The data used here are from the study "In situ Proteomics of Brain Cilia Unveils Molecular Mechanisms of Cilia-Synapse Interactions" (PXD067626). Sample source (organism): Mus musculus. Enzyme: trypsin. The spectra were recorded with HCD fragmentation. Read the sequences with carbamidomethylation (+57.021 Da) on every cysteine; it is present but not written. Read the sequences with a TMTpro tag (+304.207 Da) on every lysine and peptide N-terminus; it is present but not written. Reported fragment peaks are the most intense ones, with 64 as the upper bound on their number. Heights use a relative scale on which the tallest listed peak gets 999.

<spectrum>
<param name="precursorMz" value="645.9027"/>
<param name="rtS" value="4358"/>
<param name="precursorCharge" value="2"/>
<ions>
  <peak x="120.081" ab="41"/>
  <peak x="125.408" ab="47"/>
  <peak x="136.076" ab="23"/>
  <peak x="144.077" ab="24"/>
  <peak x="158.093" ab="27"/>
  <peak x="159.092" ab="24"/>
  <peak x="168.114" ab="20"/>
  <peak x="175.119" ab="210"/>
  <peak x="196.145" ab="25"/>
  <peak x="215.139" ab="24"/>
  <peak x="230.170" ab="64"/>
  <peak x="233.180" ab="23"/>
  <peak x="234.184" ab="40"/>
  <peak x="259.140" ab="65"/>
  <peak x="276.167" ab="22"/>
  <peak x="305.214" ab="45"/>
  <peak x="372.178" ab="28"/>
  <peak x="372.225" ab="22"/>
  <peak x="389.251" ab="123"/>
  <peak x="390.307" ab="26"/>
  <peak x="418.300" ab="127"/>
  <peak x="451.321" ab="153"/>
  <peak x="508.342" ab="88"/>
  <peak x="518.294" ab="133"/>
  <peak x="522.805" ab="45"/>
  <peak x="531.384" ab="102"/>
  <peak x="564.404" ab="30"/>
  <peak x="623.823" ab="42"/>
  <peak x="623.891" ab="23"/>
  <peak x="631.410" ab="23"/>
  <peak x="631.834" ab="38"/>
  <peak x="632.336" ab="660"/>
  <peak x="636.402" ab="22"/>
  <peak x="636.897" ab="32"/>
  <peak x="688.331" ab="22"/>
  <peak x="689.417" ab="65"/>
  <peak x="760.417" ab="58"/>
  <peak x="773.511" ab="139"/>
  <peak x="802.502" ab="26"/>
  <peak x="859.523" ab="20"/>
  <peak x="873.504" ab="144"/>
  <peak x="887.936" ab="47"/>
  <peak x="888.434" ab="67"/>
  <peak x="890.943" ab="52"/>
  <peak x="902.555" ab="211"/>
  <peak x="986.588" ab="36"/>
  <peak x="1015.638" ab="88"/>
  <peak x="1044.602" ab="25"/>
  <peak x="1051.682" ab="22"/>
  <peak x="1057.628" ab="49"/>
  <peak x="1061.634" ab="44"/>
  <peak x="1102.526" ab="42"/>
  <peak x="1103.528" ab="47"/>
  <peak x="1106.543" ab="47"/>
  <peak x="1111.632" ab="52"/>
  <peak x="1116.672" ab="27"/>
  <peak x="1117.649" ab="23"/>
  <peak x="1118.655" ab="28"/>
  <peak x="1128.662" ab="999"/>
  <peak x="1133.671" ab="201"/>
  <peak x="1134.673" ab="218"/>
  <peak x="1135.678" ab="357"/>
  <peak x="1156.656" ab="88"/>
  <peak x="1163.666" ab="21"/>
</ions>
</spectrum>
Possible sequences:
1) LILEEITR | very strong
Mods: only the fixed ones
Monoisotopic mass: 1289.7879 Da
Error: +2.2 ppm
Cleavages seen: 6 of 7
Protein: Transcription initiation factor TFIID subunit 2 (Taf2, Q8C176)
Residues: 818-825
Taxon: Mus musculus
Order not shown by the fragments: L3-E4
Assignments: y1-17 at 158.09 | y1 at 175.12 | y2-17 at 259.14 | y2 at 276.17 | tag ion at 305.21 | int(LEE) at 372.18 | y3-17 at 372.23 | y3 at 389.25 | a1 at 390.31 | b1 at 418.30 | y4 at 518.29 | b2 at 531.38 | prec-18^2 at 636.90 | y6 at 760.42 | b4 at 773.51 | y7 at 873.50 | b5 at 902.56 | b6 at 1015.64